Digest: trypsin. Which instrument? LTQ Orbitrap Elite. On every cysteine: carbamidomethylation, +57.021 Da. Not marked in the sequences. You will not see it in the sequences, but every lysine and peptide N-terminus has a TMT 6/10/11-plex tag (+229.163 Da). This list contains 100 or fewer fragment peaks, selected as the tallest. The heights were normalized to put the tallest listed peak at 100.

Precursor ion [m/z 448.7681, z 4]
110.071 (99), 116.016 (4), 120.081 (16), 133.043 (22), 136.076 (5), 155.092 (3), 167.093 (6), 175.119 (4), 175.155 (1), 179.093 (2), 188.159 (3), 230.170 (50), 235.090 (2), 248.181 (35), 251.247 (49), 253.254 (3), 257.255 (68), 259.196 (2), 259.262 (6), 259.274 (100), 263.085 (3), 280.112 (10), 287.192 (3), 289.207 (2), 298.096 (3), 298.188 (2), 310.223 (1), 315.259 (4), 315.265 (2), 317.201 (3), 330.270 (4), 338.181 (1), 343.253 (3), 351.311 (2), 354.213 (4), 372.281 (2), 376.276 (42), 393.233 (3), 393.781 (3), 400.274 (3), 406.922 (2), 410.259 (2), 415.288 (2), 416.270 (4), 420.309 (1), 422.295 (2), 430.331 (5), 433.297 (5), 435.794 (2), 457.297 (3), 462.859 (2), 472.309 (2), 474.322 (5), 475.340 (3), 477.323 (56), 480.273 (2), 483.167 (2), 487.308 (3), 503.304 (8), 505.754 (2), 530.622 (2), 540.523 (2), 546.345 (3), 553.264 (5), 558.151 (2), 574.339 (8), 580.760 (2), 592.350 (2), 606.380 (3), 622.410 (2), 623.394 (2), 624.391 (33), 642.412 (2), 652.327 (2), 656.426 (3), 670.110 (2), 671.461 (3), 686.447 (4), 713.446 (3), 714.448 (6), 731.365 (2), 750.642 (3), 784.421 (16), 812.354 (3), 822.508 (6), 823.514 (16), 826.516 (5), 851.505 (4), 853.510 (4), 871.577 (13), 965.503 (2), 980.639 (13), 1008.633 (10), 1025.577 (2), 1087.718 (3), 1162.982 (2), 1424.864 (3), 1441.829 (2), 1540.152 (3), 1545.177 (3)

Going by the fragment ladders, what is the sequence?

Taking the precursor at m/z 448.7681 with its charge of 4+, we get a neutral mass of 1791.043 Da.

y ladder from the C-terminus, baseline water + proton = 19.018:
y1 376.276: +357.258 = K(+229.16)
y2 477.323: +101.047 = T
y3 624.391: +147.068 = F
y4 784.421: +160.030 = C(+57.02)
Step from the last y ion to MH+: 1007.63 = an unread stretch

In the b series, reading runs from the N-terminus and begins at a proton (1.007):
b1 287.192: +286.185 = G with the terminal +229.16
b2 400.274: +113.082 = L/I
b3 457.297: +57.023 = G
b5 871.577: +414.280 = possibly G + K(+229.16)
b6 1008.633: +137.056 = H

Sequence with mass gaps: GLG[gap 414.280]HCFTK. Mass does not tell L from I, so L stands for either.

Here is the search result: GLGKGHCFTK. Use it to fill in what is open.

Gap 414.280 -> K[TMT6plex]G (414.279)
Total: 1791.043 Da calculated, 1791.043 Da from the precursor.

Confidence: very strong
Fragment matches: [(110.071, "imm. H"), (120.081, "imm. F"), (133.043, "imm. C(cam)"), (230.170, "tag ion"), (259.196, "a(1)+"), (287.192, "b(1)+"), (372.281, "a(2)+"), (376.276, "y(1)+"), (400.274, "b(2)+"), (457.297, "b(3)+"), (472.309, "internal-GKG"), (477.323, "y(2)+"), (606.380, "y(3)-H2O+"), (624.391, "y(3)+"), (784.421, "y(4)+"), (871.577, "b(5)+"), (980.639, "a(6)+"), (1008.633, "b(6)+")]